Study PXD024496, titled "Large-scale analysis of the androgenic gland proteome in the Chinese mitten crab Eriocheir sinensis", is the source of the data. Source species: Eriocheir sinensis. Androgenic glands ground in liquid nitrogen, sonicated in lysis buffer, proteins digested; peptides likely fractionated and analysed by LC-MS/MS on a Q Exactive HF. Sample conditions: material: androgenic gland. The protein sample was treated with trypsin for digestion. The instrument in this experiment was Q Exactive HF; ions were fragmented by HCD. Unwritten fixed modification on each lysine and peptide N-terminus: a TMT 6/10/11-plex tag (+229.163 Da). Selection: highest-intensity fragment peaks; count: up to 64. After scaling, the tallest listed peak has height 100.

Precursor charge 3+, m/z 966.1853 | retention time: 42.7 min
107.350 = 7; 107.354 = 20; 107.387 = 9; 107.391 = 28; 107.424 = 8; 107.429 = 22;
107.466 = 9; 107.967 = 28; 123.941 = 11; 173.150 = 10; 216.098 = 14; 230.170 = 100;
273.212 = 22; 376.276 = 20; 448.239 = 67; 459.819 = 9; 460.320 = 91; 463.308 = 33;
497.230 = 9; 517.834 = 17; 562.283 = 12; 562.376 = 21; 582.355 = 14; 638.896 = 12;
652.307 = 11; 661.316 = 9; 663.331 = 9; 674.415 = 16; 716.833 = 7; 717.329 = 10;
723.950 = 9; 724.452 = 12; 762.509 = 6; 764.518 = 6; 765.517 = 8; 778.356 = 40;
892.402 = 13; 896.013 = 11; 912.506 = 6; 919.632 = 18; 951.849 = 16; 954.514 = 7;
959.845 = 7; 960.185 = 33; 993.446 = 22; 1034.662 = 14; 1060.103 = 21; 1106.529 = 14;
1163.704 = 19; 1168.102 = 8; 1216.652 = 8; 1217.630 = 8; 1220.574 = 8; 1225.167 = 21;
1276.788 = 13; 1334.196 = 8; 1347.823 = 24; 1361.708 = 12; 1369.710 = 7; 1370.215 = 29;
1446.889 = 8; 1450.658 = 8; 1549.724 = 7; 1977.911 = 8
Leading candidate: W[Dioxidation]NTDNTLNTEVALEDKVSK
Conf.: probable, 90%
Alternative assignments: none
Modified residues: dioxidation on W1 | Molecular formula: C117[13C]12H209N28[15N]3O43 | Monoisotopic mass: 2895.5434 Da | Matched intensity: 69% | Observed mass: 2895.534 Da
Annotation: {"216.098": "int. NT", "230.170": "tag ion", "376.276": "y1", "448.239": "b1", "460.320": "y4²⁺", "463.308": "y2", "517.834": "y5²⁺", "562.283": "b2", "562.376": "y3", "582.355": "y6²⁺", "638.896": "y7²⁺", "663.331": "b3", "674.415": "y8²⁺", "723.950": "y9²⁺", "724.452": "y9²⁺ M+1", "778.356": "b4", "892.402": "b5", "896.013": "y12²⁺", "919.632": "y4", "960.185": "precursor-H2O³⁺", "993.446": "b6", "1034.662": "y5", "1060.103": "y15²⁺", "1106.529": "b7", "1163.704": "y6", "1168.102": "b16²⁺", "1216.652": "y18-NH3²⁺", "1217.630": "b17²⁺", "1220.574": "b8", "1225.167": "y18²⁺", "1276.788": "y7", "1347.823": "y8", "1446.889": "y9", "1450.658": "b10", "1549.724": "b11", "1977.911": "b15"}